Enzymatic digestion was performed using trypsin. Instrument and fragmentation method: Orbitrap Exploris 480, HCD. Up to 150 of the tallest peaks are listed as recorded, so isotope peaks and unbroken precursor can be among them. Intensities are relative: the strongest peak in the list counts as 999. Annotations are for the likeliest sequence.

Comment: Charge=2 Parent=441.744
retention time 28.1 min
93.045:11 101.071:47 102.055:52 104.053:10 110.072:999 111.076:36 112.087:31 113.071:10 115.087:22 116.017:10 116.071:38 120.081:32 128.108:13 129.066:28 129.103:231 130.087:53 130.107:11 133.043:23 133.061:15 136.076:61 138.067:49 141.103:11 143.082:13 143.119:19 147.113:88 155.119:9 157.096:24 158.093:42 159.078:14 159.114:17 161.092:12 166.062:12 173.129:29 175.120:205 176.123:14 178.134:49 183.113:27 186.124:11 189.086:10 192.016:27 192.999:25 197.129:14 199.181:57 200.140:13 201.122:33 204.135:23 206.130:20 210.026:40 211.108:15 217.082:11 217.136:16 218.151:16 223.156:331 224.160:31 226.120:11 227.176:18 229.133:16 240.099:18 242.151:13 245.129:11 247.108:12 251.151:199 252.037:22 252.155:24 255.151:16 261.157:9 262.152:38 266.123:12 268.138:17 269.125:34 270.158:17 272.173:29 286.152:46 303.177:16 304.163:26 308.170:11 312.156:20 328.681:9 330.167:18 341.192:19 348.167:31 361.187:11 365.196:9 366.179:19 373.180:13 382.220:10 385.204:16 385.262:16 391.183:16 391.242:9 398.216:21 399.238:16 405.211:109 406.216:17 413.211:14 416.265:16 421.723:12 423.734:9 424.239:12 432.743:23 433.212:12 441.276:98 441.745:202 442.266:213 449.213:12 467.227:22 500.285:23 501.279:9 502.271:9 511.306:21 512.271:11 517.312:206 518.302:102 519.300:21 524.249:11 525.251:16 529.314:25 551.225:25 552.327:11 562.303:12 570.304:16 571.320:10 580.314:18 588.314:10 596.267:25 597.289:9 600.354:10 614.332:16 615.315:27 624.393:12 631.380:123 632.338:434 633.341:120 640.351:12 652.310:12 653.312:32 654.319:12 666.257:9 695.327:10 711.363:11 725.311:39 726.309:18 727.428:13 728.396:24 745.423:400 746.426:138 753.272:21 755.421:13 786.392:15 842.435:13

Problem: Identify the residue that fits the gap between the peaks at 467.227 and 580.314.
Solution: The separation is 113.087, consistent with leucine or isoleucine (L/I) at residue mass 113.084.

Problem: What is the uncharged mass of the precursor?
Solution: 881.473 Da, from (m/z − 1.00728) × 2.

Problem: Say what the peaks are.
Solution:
y1 +R 175.12
y2 +Q 303.18
y3 +L 416.27
y4 +T 517.31
y5 +D 632.34
y6 +L 745.42
b2 +HL 251.15
b3 +D 366.18
b4 +T 467.23
b5 +L 580.31
y1-NH3 158.09
y2-NH3 286.15
y3-NH3 399.24
y4-NH3 500.29
y5-H2O 614.33
y5-NH3 615.32
y6-NH3 728.40
b3-H2O 348.17
b4-H2O 449.21
b5-H2O 562.30
a2 223.16
prec-H2O^2+ 432.74
prec^2+ 441.75
int(DT-CO) 189.09
int(DT) 217.08
int(LQ) 242.15
int(LDT-H2O) 312.16
int(LDT) 330.17
immonium Q 101.07
immonium H 110.07
immonium R-NH3 112.09
immonium H M+1 111.08
y1 M+1 176.12
a2 M+1 224.16
b2 M+1 252.16
y5 M+1 633.34
y6 M+1 746.43

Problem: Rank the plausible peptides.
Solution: {"HLDTLQR": "almost certain, 99%"}

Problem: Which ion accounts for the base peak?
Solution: m/z 110.072 is labelled immonium H, which refers to the immonium ion of histidine.